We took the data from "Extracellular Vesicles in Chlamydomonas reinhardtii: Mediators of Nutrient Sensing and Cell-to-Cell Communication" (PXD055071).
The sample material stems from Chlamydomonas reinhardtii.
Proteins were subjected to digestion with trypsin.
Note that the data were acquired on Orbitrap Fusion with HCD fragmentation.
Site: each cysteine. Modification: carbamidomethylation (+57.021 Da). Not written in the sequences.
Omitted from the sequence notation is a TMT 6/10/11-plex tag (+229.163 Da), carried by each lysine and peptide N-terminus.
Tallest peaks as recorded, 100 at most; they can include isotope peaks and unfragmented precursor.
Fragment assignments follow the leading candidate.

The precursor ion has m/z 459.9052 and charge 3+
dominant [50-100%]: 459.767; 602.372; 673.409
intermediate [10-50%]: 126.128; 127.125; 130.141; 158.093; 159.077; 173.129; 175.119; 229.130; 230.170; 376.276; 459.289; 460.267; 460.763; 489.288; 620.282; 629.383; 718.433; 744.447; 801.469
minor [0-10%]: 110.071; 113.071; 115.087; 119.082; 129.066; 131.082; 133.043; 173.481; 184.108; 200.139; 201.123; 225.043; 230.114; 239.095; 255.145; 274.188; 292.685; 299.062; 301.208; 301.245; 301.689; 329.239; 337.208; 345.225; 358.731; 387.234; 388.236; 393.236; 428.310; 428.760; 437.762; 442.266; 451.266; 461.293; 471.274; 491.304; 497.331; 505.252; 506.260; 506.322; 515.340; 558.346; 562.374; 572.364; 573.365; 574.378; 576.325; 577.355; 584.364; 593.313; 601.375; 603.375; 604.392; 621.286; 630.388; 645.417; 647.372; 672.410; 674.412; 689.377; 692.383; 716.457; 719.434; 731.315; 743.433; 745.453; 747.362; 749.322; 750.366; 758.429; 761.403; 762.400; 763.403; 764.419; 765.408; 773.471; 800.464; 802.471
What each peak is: y1 at 175.119, y2 at 274.188, y3 at 345.225, y4 at 505.252, y5 at 620.282, y6 at 749.322, b1 at 329.239, b2 at 428.310, b3 at 515.340, b4 at 572.364, b5 at 629.383, b6 at 758.429, y1-NH3 at 158.093, y6-H2O at 731.315, b3-H2O at 497.331, a1 at 301.245, imm C(cam) at 133.043, intact tag at 230.170, reporter ion at 126.128, reporter ion at 127.125, reporter ion at 130.141, y4 M+1 at 506.260, b4 M+1 at 573.365, y5 M+1 at 621.286, b5 M+1 at 630.388
Call: VVSGGEDCAVR
Probability correct: 0.99
Formula: C53[13C]4H97N16[15N]O20S
Mass error: +1.2 ppm
Matched intensity: 23%
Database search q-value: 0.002
Protein: Ion transport domain-containing protein (CHLRE_10g434600v5, A0A2K3DA34)
Neutral mass: 1376.694 Da